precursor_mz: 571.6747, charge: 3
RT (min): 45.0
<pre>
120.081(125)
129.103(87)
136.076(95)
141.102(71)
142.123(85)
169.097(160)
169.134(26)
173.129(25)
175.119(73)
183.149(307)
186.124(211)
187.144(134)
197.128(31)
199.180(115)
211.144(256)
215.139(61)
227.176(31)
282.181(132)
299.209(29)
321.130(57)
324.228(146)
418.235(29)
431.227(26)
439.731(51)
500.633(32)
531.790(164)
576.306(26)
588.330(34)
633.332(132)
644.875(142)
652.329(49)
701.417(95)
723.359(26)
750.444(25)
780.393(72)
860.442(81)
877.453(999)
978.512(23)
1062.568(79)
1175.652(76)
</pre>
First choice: LTPLILK[+57.0215]PFGNSISR [0.90]
Modified residues: carbamidomethylation on K7 | Monoisotopic mass: 1711.9985 Da | Mass error: +2.2 ppm | Explained intensity: 71% | Neutral mass: 1712.002 Da | Order not fixed by the main ion series: L1-T2, N11-S14
Peak identities:
<pre>
120.081(125) imm(F)
129.103(87) ?
136.076(95) ?
141.102(71) ?
142.123(85) ?
169.097(160) ?
169.134(26) ?
173.129(25) ?
175.119(73) y1
183.149(307) int. PL-CO
186.124(211) ?
187.144(134) a2
197.128(31) b2-H2O
199.180(115) int. LI-CO
211.144(256) int. PL
215.139(61) b2
227.176(31) int. LI
282.181(132) ?
299.209(29) int. LK[+57.0215]
321.130(57) ?
324.228(146) int. PLI
418.235(29) ?
431.227(26) ?
439.731(51) ?
500.633(32) ?
531.790(164) y9++
576.306(26) y5
588.330(34) y10++
633.332(132) y6
644.875(142) y11++
652.329(49) ?
701.417(95) y12++
723.359(26) ?
750.444(25) ?
780.393(72) y7
860.442(81) ?
877.453(999) y8
978.512(23) ?
1062.568(79) y9
1175.652(76) y10
</pre>

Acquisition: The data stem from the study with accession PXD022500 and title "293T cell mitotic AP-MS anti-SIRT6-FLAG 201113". Organism of origin: Homo sapiens. Experimental condition: strain: HEK293T; material: cells; treatment: paclitaxel (mitotic arrest); time: mitosis; medium: DMEM with 10% fetal bovine serum; extract: anti-FLAG immunoprecipitation, in-gel digest. Digestion: trypsin. Data were collected with HCD fragmentation on Q Exactive HF.